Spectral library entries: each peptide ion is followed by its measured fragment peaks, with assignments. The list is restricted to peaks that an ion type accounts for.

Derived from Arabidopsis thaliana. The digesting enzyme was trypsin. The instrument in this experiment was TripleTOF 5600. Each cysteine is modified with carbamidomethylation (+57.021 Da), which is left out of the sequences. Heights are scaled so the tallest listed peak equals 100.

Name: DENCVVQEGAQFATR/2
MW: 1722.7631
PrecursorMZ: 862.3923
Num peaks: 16
245.079 7 b2
359.126 10 b3
494.282 12 y4
519.156 15 b4
618.223 21 b5
622.332 10 y5
750.384 65 y7
853.877 13 precursor-NH3 2+
879.436 43 y8
974.388 16 b8
1007.484 55 y9
1102.455 10 b10
1106.561 100 y10
1205.641 10 y11
1365.662 10 y12
1377.582 7 b12
Confidence: 0.99

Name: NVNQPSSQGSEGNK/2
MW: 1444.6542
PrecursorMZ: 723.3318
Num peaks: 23
186.120 8 a2
214.122 10 b2
243.109 8 int NQ
311.138 2 b3-NH3
328.160 4 b3
447.225 3 y4
456.220 17 b4
534.247 2 y5
591.269 7 y6
616.772 3 y12 2+
702.298 2 y7-NH3
714.821 4 precursor-NH3 2+
806.366 8 y8
893.389 4 y9
972.432 3 y10-H2O
973.405 4 y10-NH3
990.446 100 y10
1100.496 2 y11-H2O
1101.460 4 y11-NH3
1118.495 11 y11
1128.488 1 b11
1232.552 16 y12
1299.551 2 b13
Confidence: 0.99